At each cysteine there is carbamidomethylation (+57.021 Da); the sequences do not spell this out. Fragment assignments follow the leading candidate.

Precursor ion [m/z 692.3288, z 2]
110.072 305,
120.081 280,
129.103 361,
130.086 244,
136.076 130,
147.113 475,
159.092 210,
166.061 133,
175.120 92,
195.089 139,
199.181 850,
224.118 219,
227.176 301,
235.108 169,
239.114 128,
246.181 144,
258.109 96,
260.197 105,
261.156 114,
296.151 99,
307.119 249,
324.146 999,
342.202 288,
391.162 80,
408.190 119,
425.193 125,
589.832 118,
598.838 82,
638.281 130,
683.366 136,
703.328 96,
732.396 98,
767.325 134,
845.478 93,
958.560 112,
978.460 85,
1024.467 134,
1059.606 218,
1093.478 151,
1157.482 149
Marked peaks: 147.11 y1 +K | 261.16 y2 +N | 408.19 y3 +M(ox) | 638.28 y5 +TE | 767.33 y6 +E | 1157.48 y9 +DFQ | 227.18 b2 +LL | 342.20 b3 +D | 129.10 y1-H2O | 130.09 y1-NH3 | 391.16 y3-NH3 | 703.33 y6-CH4SO | 978.46 y8-CH4SO | 1093.48 y9-CH4SO | 199.18 a2 | 120.08 F immonium
Peptide: LLDFQETEM(ox)NK
Confidence: 99%
PTMs: oxidation on M9 | Elemental formula: C59H94N14O22S | Calculated monoisotopic mass: 1382.6388 Da | Bonds covered: 7 of 10 | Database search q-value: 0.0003 | From protein: Protein F37C4.5 (CELE_ZK1055.6, H2KZM0) | Protein positions: 150-160 | Organism: Caenorhabditis elegans
Further peaks fit a co-eluting peptide: WHTLIEANTAVK, charge 2, m/z 691.88; its peaks: 246.18 y2 | 324.15 b2 | 425.19 b3 | 845.48 y8 | 958.56 y9 | 1059.61 y10

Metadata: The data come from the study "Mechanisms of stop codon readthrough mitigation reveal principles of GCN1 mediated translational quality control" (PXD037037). The study covers Caenorhabditis elegans and Homo sapiens. enzyme=trypsin. Instrument: Q Exactive HF (fragmentation by HCD).